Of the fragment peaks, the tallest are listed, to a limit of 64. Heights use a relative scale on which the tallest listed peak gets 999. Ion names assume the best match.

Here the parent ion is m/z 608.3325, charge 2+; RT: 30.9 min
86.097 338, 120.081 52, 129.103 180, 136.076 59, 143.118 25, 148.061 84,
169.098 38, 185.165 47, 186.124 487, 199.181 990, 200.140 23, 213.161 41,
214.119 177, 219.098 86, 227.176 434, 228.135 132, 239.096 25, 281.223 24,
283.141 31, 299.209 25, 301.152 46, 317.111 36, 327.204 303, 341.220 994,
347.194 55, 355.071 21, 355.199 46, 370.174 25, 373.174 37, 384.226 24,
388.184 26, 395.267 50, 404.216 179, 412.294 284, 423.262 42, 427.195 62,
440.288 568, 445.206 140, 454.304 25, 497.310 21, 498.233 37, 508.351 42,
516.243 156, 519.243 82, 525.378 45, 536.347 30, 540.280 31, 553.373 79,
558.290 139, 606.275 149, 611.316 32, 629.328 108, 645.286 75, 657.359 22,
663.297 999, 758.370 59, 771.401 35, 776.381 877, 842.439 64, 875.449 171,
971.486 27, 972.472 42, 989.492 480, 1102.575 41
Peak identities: 148.06 = y1 +E; 219.10 = y2 +A; 347.19 = y3 +K; 404.22 = y4 +G; 519.24 = y5 +D; 606.28 = y6 +S; 663.30 = y7 +G; 776.38 = y8 +L; 875.45 = y9 +V; 989.49 = y10 +N; 1102.58 = y11 +I; 227.18 = b2 +II; 341.22 = b3 +N; 440.29 = b4 +V; 553.37 = b5 +L; 645.29 = y7-18; 758.37 = y8-18; 971.49 = y10-18; 972.47 = y10-17; 423.26 = b4-17; 536.35 = b5-17; 199.18 = a2; 412.29 = a4; 525.38 = a5; 185.17 = internal VL-28; 186.12 = internal GK; 200.14 = internal KA; 213.16 = internal VL; 214.12 = internal NV; 228.14 = internal IN; 301.15 = internal DGK; 317.11 = internal GSDG; 327.20 = internal INV; 373.17 = internal LGSD; 384.23 = internal NVLG; 388.18 = internal SDGK; 86.10 = imm. L/I
Candidate sequences: {"IINVLGSDGKAE": 0.99}
Modifications: none
Chemical formula: C52H90N14O19
Precursor mass error: -0.2 ppm
Matched intensity: 85%
Bonds covered: 11 of 11
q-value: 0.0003
Order not fixed by the main ion series: none

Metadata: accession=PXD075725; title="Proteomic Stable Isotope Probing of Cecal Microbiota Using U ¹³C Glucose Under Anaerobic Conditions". Proteomic stable isotope probing was used to identify active members of mouse cecal microbiota that assimilate carbon from glucose. Cecal microbiota were incubated anaerobically in deoxygenated M9 medium with 100% U-13C glucose, and proteins were analysed by metaproteomics to measure 13C incorporation. Sample conditions: organism: mouse cecal microbiota; treatment: 100% U-13C glucose labelling; medium: deoxygenated M9 medium with 0.3 g/L sodium thioglycolate; setting: anaerobic incubation. Proteins were digested with trypsin. Data were collected with HCD fragmentation on Orbitrap Fusion Lumos.